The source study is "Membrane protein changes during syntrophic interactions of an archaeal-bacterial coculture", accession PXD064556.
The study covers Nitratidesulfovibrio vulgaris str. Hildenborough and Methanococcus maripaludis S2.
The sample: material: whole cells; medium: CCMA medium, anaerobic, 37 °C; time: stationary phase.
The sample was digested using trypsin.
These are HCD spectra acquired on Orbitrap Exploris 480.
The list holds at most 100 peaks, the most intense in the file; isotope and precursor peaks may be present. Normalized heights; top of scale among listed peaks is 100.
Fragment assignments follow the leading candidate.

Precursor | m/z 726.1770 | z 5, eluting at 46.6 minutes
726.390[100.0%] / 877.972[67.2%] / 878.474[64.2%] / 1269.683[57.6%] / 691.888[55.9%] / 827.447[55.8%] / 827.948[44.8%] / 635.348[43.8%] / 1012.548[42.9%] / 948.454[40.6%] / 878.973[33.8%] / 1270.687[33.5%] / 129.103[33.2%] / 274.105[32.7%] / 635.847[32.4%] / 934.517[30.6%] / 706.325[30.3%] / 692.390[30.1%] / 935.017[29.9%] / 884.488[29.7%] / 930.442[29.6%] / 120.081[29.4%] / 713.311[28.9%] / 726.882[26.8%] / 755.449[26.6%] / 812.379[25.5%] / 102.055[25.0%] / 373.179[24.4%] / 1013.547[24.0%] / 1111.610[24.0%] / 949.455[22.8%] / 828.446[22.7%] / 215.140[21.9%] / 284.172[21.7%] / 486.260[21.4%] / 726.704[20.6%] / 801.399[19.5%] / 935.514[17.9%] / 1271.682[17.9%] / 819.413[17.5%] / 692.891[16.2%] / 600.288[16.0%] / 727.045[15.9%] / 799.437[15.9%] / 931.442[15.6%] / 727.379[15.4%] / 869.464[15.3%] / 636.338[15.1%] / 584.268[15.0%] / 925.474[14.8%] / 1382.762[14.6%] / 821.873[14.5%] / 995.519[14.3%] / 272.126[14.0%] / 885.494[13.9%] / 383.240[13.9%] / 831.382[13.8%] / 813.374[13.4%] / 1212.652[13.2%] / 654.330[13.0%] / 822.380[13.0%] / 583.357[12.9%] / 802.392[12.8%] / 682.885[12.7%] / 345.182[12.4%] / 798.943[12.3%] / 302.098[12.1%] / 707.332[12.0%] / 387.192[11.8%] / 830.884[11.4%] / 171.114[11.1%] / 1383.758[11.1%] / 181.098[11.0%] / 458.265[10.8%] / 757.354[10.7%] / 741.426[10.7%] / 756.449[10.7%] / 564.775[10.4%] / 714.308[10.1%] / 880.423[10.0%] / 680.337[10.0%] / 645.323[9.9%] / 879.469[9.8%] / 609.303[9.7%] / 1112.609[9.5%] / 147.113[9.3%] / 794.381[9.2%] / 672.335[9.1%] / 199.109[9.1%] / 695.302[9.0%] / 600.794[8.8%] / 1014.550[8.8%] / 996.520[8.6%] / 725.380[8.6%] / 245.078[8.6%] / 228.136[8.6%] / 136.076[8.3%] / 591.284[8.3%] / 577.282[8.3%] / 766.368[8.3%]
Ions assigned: 147.113 y1 +K, 284.172 y2 +H, 383.240 y3 +V, 583.357 y5 +SI, 755.449 y7 +TA, 884.488 y8 +E, 1012.548 y9 +Q, 1111.610 y10 +V, 1212.652 y11 +T, 1269.683 y12 +G, 635.348 y12^2+, 1382.762 y13 +I, 691.888 y13^2+, 741.426 y14^2+ +V, 798.943 y15^2+ +D, 827.447 y16^2+ +G, 877.972 y17^2+ +T, 934.517 y18^2+ +I, 672.335 b5, 819.413 b6 +F, 948.454 b7 +E, 609.303 b10^2+ +PTA, 680.337 b12^2+ +AA, 766.368 b14^2+ +GD, 830.884 b15^2+ +E, 880.423 b16^2+ +V, 129.103 y1-18, 995.519 y9-17, 682.885 y13-18^2+, 869.464 y17-17^2+, 654.330 b5-18, 801.399 b6-18, 802.392 b6-17, 930.442 b7-18, 564.775 b9-18^2+, 600.288 b10-18^2+, 757.354 b14-18^2+, 821.873 b15-18^2+, 102.055 a1, 215.140 a2, 171.114 int IG, 181.098 int PT-18, 199.109 int PT, 228.136 int VQ, 245.078 int DE, 272.126 int GDV, 274.105 int TGD, 302.098 int GDE, 387.192 int ITGD, 577.282 int KWDF, 120.081 immonium F, 600.794 b10-18^2+ isotope, 635.847 y12^2+ isotope, 692.390 y13^2+ isotope, 692.891 y13^2+ 2nd isotope, 756.449 y7 isotope, 822.380 b15-18^2+ isotope, 827.948 y16^2+ isotope, 828.446 y16^2+ 2nd isotope, 831.382 b15^2+ isotope, 878.474 y17^2+ isotope, 878.973 y17^2+ 2nd isotope, 879.469 y17^2+ 3rd isotope, 885.494 y8 isotope, 931.442 b7-18 isotope, 935.017 y18^2+ isotope, 935.514 y18^2+ 2nd isotope, 949.455 b7 isotope, 996.520 y9-17 isotope, 1013.547 y9 isotope, 1014.550 y9 2nd isotope, 1112.609 y10 isotope, 1270.687 y12 isotope, 1271.682 y12 2nd isotope, 1383.758 y13 isotope
Putative peptide: EIKWDFEPTAAAGDEVITGDVIGTVQETASIVHK (0.98)
Modifications: none; Chemical formula: C161H252N40O55; Theoretical neutral mass: 3625.8152 Da; Bond coverage: 23 of 33; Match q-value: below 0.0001; Measured neutral mass: 3625.849 Da; Residues the ladder does not order: E1-D5, P8-A10, G13-D14, T28-A29, S30-I31